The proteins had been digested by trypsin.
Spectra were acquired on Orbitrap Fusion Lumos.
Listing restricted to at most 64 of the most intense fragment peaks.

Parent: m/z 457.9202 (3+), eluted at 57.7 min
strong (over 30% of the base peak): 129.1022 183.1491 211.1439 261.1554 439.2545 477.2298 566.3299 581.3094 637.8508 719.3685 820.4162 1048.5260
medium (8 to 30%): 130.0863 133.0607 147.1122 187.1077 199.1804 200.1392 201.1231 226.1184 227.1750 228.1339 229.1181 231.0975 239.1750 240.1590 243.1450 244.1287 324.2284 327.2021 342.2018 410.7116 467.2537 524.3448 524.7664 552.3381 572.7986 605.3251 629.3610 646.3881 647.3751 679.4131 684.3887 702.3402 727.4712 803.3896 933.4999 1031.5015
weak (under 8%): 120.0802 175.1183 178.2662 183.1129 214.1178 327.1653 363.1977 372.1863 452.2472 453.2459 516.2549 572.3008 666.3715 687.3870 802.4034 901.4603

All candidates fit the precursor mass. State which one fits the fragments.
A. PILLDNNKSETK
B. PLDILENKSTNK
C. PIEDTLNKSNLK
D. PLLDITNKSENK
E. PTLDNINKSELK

The answer is D, PLLDITNKSENK. Matches among the b and y ions: 11 for A, 11 for B, 4 for C, 17 for D and 2 for E.

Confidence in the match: confident
Fragment ions: 129.1022 = y1-H2O, 130.0863 = y1-NH3, 147.1122 = y1, 183.1491 = a2, 199.1804 = int LL-CO, 201.1231 = int LD-CO, 211.1439 = b2, 227.1750 = int LL, 229.1181 = int LD, 243.1450 = y2-H2O, 244.1287 = y2-NH3, 261.1554 = y2, 324.2284 = b3, 342.2018 = int LLD, 372.1863 = y3-H2O, 410.7116 = y7++, 439.2545 = b4, 452.2472 = precursor-NH3+++, 467.2537 = y8++, 477.2298 = y4, 516.2549 = y9-NH3++, 524.3448 = a5, 524.7664 = y9++, 552.3381 = b5, 572.3008 = y10-H2O++, 572.7986 = y10-NH3++, 581.3094 = y10++, 605.3251 = y5, 637.8508 = y11++, 702.3402 = y6-NH3, 719.3685 = y6, 802.4034 = y7-H2O, 803.3896 = y7-NH3, 820.4162 = y7, 933.4999 = y8, 1031.5015 = y9-NH3, 1048.5260 = y9